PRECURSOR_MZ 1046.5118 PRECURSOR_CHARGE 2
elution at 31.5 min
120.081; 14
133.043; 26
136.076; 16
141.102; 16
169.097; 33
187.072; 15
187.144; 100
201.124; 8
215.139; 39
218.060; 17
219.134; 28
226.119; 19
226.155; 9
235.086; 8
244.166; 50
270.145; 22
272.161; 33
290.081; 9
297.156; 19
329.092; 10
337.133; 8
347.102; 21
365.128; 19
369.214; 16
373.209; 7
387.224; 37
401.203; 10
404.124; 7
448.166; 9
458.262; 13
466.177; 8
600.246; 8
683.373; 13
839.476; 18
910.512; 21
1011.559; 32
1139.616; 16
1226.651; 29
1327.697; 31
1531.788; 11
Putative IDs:
1. TLGEC[+57.0215]GFTSQTARPQAPATV (99%)
Formula: C88H142N26O31S
Theoretical neutral mass: 2091.0055 Da
Bond coverage: 14 of 19
Observed mass: 2091.009 Da
Order taken from the database: T1-L2, G6-F7, P14-Q15, P17-A18, T19-V20
Fragment matches:
Imm-F 120.081
Imm-C(cam) 133.043
int(AP-CO) 141.102
int(AP) 169.097
int(GE) 187.072
a2 187.144
y2-H2O 201.124
b2 215.139
int(C[+57.0215]G) 218.060
y2 219.134
int(PQ) 226.119
a3 244.166
int(PAT) 270.145
b3 272.161
int(EC[+57.0215]) 290.081
int(PQA) 297.156
int(GEC[+57.0215]-H2O) 329.092
int(GEC[+57.0215]) 347.102
int(C[+57.0215]GF) 365.128
y4-H2O 369.214
a4 373.209
y4 387.224
b4 401.203
int(GEC[+57.0215]G) 404.124
y5 458.262
int(C[+57.0215]GFT) 466.177
b6-H2O 600.246
y7 683.373
y8 839.476
y9 910.512
y10 1011.559
y11 1139.616
y12 1226.651
y13 1327.697
y15 1531.788

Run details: This one is from Homo sapiens. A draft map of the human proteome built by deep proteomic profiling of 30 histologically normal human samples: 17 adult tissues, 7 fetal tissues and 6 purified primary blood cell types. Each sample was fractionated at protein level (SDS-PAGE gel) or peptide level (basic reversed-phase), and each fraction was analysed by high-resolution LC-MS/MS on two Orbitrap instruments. Sample details: clinical group: histologically normal; time: adult; material: monocytes; extract: basic reversed-phase peptide fractionation; method: basic reversed-phase fractionation, LTQ Orbitrap Velos; fraction: 02. Precursor fragmentation: HCD.